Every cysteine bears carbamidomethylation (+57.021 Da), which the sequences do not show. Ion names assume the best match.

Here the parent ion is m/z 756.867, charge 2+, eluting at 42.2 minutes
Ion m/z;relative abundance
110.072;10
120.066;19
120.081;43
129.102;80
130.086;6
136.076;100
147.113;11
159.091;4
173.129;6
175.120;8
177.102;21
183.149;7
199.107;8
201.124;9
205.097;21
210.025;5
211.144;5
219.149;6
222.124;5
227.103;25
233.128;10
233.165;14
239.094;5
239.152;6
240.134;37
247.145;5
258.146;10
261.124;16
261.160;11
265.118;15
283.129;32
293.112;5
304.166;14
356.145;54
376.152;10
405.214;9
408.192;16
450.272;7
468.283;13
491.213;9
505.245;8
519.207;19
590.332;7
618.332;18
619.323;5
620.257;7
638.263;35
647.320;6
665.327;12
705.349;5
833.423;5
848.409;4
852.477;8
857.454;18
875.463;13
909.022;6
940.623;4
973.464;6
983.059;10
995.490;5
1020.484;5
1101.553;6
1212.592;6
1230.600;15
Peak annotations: 120.066: y1; 283.129: y2; 638.263: y5; 848.409: y7; 995.490: y8; 258.146: b2; 665.327: b5; 875.463: b7; 1101.553: b9; 1230.600: b10; 265.118: y2-H2O; 620.257: y5-H2O; 240.134: b2-H2O; 647.320: b5-H2O; 857.454: b7-H2O; 1212.592: b10-H2O; 183.149: internal PI-CO; 199.107: internal PE-CO; 211.144: internal PI; 227.103: internal PE; 233.128: internal PY-CO; 261.124: internal PY; 293.112: internal EY; 356.145: internal PEE; 408.192: internal PYF; 505.245: internal PYFP; 519.207: internal PEEY; 618.332: internal PYFPI; 120.081: immonium F; 136.076: immonium Y
Potential peptides:
- EKPYFPIPEEYT | 0.99
Mods: none
Intensity explained: 62%
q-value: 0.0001
Protein's organism: Homo sapiens
Neutral mass: 1511.719 Da
Order not fixed by the main ion series: E1-K2, P3-Y4, P6-I7, P8-E9

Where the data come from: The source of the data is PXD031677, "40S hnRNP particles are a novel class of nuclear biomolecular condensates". Sample source (organism): Homo sapiens. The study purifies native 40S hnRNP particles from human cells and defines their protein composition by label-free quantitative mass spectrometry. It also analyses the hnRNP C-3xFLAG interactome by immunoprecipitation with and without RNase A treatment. The peptides come from proteins digested with trypsin.